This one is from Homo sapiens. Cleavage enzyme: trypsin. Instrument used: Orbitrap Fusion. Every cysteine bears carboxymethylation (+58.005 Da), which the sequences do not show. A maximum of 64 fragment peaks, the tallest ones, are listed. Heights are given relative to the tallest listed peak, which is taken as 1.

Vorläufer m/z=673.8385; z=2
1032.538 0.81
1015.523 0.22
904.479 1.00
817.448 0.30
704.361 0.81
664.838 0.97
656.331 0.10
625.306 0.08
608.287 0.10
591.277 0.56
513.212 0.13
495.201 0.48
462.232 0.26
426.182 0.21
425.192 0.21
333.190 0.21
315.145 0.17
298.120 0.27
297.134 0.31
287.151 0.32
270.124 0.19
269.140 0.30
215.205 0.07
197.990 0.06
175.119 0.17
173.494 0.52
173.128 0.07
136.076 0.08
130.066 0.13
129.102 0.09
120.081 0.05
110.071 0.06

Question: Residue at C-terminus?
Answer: Arginine (R).

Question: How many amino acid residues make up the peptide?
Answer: It has 11 residues.

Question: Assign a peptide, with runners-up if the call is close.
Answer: QWQSLIEESAR
How sure: 99%

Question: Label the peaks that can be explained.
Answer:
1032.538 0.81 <y(9)>
1015.523 0.22 <none>
904.479 1.00 <y(8)>
817.448 0.30 <y(7)>
704.361 0.81 <y(6)>
664.838 0.97 <prec-H2O++>
656.331 0.10 <none>
625.306 0.08 <b(5)-H2O>
608.287 0.10 <none>
591.277 0.56 <y(5)>
513.212 0.13 <b(4)-NH3>
495.201 0.48 <none>
462.232 0.26 <y(4)>
426.182 0.21 <b(3)-NH3>
425.192 0.21 <b(3)-H2O>
333.190 0.21 <y(3)>
315.145 0.17 <b(2)>
298.120 0.27 <b(2)-NH3>
297.134 0.31 <b(2)-H2O>
287.151 0.32 <a(2)>
270.124 0.19 <none>
269.140 0.30 <none>
215.205 0.07 <none>
197.990 0.06 <none>
175.119 0.17 <y(1)>
173.494 0.52 <none>
173.128 0.07 <none>
136.076 0.08 <none>
130.066 0.13 <none>
129.102 0.09 <none>
120.081 0.05 <none>
110.071 0.06 <none>

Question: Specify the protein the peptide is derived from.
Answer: Serine/threonine-protein kinase PAK 4 (PAK4, O96013), residues 38 to 48.

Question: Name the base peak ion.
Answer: Ion: y(8). m/z: 904.479. Corresponds to the last 8 residues (SLIEESAR), charge 1+.

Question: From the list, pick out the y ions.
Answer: y1, y3, y4, y5, y6, y7, y8 and y9.